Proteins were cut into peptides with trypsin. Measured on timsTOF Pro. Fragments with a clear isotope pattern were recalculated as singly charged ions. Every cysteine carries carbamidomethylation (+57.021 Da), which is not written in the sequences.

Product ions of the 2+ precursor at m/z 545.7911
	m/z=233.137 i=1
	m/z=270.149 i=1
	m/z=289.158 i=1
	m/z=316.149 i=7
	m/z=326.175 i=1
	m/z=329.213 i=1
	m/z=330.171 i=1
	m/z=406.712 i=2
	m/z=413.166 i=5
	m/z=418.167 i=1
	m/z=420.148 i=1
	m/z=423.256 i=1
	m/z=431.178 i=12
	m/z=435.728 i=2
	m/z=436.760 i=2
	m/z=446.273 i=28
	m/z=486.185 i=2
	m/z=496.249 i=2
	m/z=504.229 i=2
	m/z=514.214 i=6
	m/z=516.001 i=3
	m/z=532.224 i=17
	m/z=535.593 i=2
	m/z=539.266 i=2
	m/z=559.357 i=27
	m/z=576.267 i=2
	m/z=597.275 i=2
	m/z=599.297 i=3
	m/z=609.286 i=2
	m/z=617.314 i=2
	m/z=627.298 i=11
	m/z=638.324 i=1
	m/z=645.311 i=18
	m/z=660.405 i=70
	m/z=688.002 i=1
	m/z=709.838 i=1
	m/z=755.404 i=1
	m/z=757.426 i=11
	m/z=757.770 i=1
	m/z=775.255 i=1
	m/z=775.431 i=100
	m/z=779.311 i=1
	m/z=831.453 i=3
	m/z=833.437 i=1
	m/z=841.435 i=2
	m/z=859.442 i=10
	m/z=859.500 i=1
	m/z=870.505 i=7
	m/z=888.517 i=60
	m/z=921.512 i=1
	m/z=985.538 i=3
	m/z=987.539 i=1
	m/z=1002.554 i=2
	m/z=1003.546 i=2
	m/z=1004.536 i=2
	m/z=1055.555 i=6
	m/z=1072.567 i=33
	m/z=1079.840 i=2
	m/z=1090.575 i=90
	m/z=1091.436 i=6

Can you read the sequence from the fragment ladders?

The precursor at m/z 545.7911, charge 2+, has a neutral mass of 1089.568 Da.

y ladder, starting at 19.018 for water plus a proton, read from the C-terminus:
y(n) 446.273: +427.255 = an unread stretch
y(n) 559.357: +113.084 = L/I
y(n) 660.405: +101.048 = T
y(n) 775.431: +115.026 = D
y(n) 888.517: +113.086 = L/I
y(n) 1003.546: +115.029 = D
Last y -> MH+ (whole peptide): 87.03 = S

Starting from a proton (1.007), the b series reads from the N-terminus:
b(n) 316.149: +315.142 = a gap that fits E + W (order open)
b(n) 431.178: +115.029 = D
b(n) 532.224: +101.046 = T
b(n) 645.311: +113.087 = L/I
b(n) 859.442: +214.131 = a gap that fits L/I + T (order open)
From the last b ion to the whole peptide (MH+ - H2O): 213.12 = a gap that fits G + R, or N + V (order open)

Partial sequence: SDLDTL[gap 214.131][gap 213.12]. I and L are not distinguished.

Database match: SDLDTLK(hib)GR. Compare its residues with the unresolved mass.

K(hib) accounts for the 214.131 gap (calc. 214.132).
GR accounts for the 213.12 gap (calc. 213.123).
Calculated mass 1089.567 Da; observed 1089.568 Da.

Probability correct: 90%
Peak assignments:
| m/z | ion |
|---|---|
| 446.273 | y3 |
| 559.357 | y4 |
| 660.405 | y5 |
| 775.431 | y6 |
| 888.517 | y7 |
| 1003.546 | y8 |
| 316.149 | b3 |
| 431.178 | b4 |
| 532.224 | b5 |
| 645.311 | b6 |
| 859.442 | b7 |
| 757.426 | y6-H2O |
| 870.505 | y7-H2O |
| 985.538 | y8-H2O |
| 413.166 | b4-H2O |
| 514.214 | b5-H2O |
| 627.298 | b6-H2O |
| 841.435 | b7-H2O |
| 504.229 | a5 |
| 617.314 | a6 |
| 831.453 | a7 |
| 1090.575 | parent |